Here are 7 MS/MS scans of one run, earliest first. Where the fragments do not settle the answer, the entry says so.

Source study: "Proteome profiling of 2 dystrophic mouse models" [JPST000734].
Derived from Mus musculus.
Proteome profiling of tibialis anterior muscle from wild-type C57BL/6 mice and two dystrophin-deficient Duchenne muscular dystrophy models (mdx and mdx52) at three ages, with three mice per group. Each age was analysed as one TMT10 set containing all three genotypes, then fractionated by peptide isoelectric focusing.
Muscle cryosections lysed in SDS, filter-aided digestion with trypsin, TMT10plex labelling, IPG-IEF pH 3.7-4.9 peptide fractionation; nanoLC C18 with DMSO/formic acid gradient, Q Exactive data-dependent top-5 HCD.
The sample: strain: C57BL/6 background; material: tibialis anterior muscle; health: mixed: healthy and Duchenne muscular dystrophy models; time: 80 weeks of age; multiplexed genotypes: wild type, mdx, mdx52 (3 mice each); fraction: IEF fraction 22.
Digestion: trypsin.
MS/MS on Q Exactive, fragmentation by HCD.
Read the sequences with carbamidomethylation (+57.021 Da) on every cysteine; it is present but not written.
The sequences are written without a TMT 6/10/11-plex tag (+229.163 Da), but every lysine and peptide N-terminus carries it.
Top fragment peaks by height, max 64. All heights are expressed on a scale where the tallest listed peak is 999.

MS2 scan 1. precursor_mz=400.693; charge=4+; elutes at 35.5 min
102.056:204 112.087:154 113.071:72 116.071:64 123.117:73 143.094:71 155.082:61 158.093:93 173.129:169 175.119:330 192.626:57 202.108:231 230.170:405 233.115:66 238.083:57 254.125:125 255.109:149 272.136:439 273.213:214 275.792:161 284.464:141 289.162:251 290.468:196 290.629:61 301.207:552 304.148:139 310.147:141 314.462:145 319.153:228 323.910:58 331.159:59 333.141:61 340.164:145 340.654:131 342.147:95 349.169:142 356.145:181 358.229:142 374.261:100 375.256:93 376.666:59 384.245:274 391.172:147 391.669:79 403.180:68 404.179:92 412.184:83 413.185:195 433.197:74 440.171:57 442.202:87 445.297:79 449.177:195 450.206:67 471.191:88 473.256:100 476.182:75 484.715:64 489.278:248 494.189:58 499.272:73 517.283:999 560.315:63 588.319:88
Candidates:
#1 ATDAEADVASLNR and a calcium ion in place of two protons (+37.947 Da), position not fixed by the fragments | 0.90
Peak identities:
175.119 → y1 +R
289.162 → y2 +N
489.278 → y4 +SL
560.315 → y5 +A
442.202 → y8 2+ +AD[+37.9469]V
301.207 → b1 +A
517.283 → b3 +TD
588.319 → b4 +A
158.093 → y1-NH3
272.136 → y2-NH3
433.197 → y8-H2O 2+
384.245 → b2-H2O
499.272 → b3-H2O
273.213 → a1
374.261 → a2
102.056 → Imm-E
112.087 → Imm-R-NH3
230.170 → whole tag

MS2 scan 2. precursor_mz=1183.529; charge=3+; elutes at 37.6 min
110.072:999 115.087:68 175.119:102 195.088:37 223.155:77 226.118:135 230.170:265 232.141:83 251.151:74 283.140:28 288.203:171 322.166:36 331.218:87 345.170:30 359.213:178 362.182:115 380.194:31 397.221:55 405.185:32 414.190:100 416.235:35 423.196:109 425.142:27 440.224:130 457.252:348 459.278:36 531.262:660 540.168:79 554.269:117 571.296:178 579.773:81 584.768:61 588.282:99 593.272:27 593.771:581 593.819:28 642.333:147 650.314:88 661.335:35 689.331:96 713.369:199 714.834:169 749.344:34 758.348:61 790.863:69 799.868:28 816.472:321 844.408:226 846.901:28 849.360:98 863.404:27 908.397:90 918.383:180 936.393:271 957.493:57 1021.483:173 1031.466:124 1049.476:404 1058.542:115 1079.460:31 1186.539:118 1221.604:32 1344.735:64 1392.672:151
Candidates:
#1 EGDGTCSLHIESTHGDDDGNYTIMAANPQGR at M+1 | 0.99
Molecular formula: C141[13C]4H224N43[15N]O56S2
Share of listed intensity explained: 84%
Protein's organism: Mus musculus
Order not fixed by the main ion series: T13-D18, G19-N20, P28-Q29
Peak identities:
175.119 → y1 +R
232.141 → y2 +G
457.252 → y4 +PQ
571.296 → y5 +N
642.333 → y6 +A
713.369 → y7 +A
844.408 → y8 +M
957.493 → y9 +I
1058.542 → y10 +T
1221.604 → y11 +Y
1392.672 → y13 +GN
359.213 → b1 +E
416.235 → b2 +G
531.262 → b3 +D
588.282 → b4 +G
689.331 → b5 +T
849.360 → b6 +C
936.393 → b7 +S
1049.476 → b8 +L
1186.539 → b9 +H
593.771 → b9 2+
650.314 → b10 2+ +I
714.834 → b11 2+ +E
758.348 → b12 2+ +S
440.224 → y4-NH3
554.269 → y5-NH3
918.383 → b7-H2O
1031.466 → b8-H2O
584.768 → b9-H2O 2+
749.344 → b12-H2O 2+
799.868 → b13-H2O 2+
331.218 → a1
661.335 → a5
908.397 → a7
1021.483 → a8
195.088 → internal HG
223.155 → internal LH-CO
226.118 → internal PQ
251.151 → internal LH
283.140 → internal ANP
362.182 → internal HIE-H2O
380.194 → internal HIE
425.142 → internal HGDD
110.072 → Imm-H
230.170 → whole tag

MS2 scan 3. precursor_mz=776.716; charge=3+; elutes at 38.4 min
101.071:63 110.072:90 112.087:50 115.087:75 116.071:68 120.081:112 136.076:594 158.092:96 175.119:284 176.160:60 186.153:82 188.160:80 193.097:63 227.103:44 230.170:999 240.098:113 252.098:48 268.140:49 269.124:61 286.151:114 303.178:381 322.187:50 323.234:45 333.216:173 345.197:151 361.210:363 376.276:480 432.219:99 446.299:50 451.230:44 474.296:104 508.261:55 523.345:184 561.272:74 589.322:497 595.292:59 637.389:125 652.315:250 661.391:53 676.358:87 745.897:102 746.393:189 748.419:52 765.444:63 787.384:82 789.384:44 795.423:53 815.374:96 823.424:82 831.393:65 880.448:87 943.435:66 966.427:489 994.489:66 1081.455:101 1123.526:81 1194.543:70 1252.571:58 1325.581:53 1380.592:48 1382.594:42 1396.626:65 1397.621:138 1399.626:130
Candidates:
#1 DYSGYQRDGYQ[+0.9840]QNFK | 0.70
#2 DYSGYQ[+0.9840]RDGYQQNFK | 0.10
#3 DYSGYQRDGYQQNFK at M+1 | 0.05
#4 none of these | 0.15
The 1 Da shift has two readings: isotope or deamidation.
Protein's organism: Mus musculus
Peak identities under the best match:
376.276 → y1 +K
523.345 → y2 +F
637.389 → y3 +N
765.444 → y4 +Q
345.197 → b1 +D
508.261 → b2 +Y
595.292 → b3 +S
652.315 → b4 +G
815.374 → b5 +Y
943.435 → b6 +Q
748.419 → y4-NH3
787.384 → a5
101.071 → Imm-Q
112.087 → Imm-R-NH3
120.081 → Imm-F
136.076 → Imm-Y
230.170 → whole tag

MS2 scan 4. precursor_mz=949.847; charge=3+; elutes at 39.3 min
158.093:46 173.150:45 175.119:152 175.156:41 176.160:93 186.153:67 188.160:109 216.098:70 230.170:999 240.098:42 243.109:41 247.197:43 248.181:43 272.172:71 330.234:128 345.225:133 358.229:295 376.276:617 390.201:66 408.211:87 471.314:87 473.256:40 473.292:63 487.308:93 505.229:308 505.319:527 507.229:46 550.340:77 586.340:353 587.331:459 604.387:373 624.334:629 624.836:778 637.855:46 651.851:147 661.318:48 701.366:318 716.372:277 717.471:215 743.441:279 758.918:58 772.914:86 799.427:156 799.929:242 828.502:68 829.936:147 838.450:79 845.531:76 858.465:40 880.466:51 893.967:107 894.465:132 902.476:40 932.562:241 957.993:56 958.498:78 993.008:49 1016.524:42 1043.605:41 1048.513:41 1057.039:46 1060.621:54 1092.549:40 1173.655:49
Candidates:
#1 QLDDKDEEINQ[+0.9840]QSQLVEK | 0.60
#2 QLDDKDEEINQQSQLVEK at M+1 | 0.20
#3 QLDDKDEEIN[+0.9840]QQSQLVEK | 0.10
#4 QLDDKDEEINQQ[+0.9840]SQLVEK | 0.05
Protein's organism: Mus musculus
Peak identities under the best match:
376.276 → y1 +K
505.319 → y2 +E
604.387 → y3 +V
717.471 → y4 +L
845.531 → y5 +Q
932.562 → y6 +S
1060.621 → y7 +Q
358.229 → b1 +Q
471.314 → b2 +L
586.340 → b3 +D
701.366 → b4 +D
1173.655 → b6 +KD
587.331 → b6 2+
651.851 → b7 2+ +E
716.372 → b8 2+ +E
772.914 → b9 2+ +I
829.936 → b10 2+ +N
894.465 → b11 2+ +Q[+0.9840]
487.308 → y2-H2O
828.502 → y5-NH3
330.234 → a1
216.098 → internal QS
473.292 → internal DK
230.170 → whole tag

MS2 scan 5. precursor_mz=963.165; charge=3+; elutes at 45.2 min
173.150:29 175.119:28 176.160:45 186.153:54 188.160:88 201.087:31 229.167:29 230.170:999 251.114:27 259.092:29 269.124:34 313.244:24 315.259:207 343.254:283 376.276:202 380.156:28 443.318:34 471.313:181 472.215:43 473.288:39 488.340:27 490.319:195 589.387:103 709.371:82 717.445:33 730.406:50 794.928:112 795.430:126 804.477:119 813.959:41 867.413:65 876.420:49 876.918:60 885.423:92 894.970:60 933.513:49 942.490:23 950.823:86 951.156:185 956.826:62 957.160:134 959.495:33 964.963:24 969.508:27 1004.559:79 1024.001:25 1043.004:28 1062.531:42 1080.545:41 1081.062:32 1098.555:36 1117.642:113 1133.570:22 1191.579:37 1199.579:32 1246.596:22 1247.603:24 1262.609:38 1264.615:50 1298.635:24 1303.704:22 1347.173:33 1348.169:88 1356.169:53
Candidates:
#1 ELM[+15.9949]EALQQMGYTEAIEVIQAAFR at M+1 | 0.25
#2 ELMEALQQM[+15.9949]GYTEAIEVIQAAFR at M+1 | 0.15
#3 LEQAGVAETHRAYLEGACVEWLR | 0.10
#4 none of these | 0.50
Peak identities under the best match:
175.119 → y1 +R
804.477 → y7
933.513 → y8 +E
1117.642 → y10 +AI
1264.615 → y22 2+
1199.579 → y21-NH3 2+
956.826 → precursor-H2O 3+
957.160 → precursor-NH3 3+
230.170 → whole tag

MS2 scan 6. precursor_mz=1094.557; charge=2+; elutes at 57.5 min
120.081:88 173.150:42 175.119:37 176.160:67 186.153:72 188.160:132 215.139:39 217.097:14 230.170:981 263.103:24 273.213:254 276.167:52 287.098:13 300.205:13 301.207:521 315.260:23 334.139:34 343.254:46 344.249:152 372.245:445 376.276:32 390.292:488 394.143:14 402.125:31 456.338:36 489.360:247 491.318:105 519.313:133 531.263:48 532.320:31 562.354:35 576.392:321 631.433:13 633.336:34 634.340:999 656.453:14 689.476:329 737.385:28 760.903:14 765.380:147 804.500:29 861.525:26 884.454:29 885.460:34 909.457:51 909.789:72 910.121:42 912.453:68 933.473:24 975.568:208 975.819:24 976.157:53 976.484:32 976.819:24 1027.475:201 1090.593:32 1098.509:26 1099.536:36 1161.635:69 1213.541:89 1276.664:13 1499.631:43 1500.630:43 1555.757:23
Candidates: unassigned

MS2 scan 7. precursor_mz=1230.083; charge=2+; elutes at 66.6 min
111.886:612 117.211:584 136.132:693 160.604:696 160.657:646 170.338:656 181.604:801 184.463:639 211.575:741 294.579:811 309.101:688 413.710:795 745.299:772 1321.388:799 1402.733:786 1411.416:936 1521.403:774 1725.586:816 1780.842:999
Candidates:
#1 GNYN[+0.9840]RGGMPNRGNYNQNFR | 0.30
#2 GNYNRGGMPN[+0.9840]RGNYNQNFR | 0.10
#3 GN[+0.9840]YNRGGMPNRGNYNQNFR | 0.10
#4 GNYNRGGMPNRGNYNQ[+0.9840]NFR | 0.05
#5 none of these | 0.45
Peak identities under the best match:
1780.842 → y15